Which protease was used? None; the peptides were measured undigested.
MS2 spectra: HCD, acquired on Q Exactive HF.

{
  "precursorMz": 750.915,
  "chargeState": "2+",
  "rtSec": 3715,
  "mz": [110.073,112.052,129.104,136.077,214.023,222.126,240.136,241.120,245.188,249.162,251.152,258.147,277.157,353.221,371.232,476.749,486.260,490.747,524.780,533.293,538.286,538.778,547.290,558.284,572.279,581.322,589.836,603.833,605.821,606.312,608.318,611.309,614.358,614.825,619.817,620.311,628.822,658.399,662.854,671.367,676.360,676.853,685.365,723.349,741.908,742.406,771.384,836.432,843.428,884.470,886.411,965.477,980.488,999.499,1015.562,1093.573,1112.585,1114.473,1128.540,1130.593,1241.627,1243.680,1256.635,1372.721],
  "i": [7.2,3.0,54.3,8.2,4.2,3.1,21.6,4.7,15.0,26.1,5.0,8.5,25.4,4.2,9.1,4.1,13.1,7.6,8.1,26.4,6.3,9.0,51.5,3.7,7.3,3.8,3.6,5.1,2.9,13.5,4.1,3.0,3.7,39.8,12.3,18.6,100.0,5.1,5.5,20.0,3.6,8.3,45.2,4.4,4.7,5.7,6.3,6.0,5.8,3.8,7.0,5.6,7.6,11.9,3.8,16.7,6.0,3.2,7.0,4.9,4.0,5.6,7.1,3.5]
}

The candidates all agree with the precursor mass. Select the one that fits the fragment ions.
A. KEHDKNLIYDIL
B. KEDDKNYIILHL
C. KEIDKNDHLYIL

Final answer: C, KEIDKNDHLYIL.

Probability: 99%
Fragment ions:
  110.073 imm H
  136.077 imm Y
  240.136 b2-H2O
  241.120 b2-NH3
  245.188 y2
  249.162 LY-CO internal
  251.152 HL internal
  258.147 b2
  277.157 LY internal
  353.221 b3-H2O
  371.232 b3
  486.260 b4
  490.747 b8 2+
  538.286 b9-H2O 2+
  538.778 b9-NH3 2+
  547.290 b9 2+
  614.358 b5
  619.817 b10-H2O 2+
  620.311 b10-NH3 2+
  628.822 b10 2+
  658.399 y5
  676.360 b11-H2O 2+
  676.853 b11-NH3 2+
  685.365 b11 2+
  741.908 parent-H2O 2+
  742.406 parent-NH3 2+
  843.428 b7
  980.488 b8
  1015.562 y8
  1093.573 b9
  1112.585 y9-H2O
  1130.593 y9
  1243.680 y10
  1256.635 b10
  1372.721 y11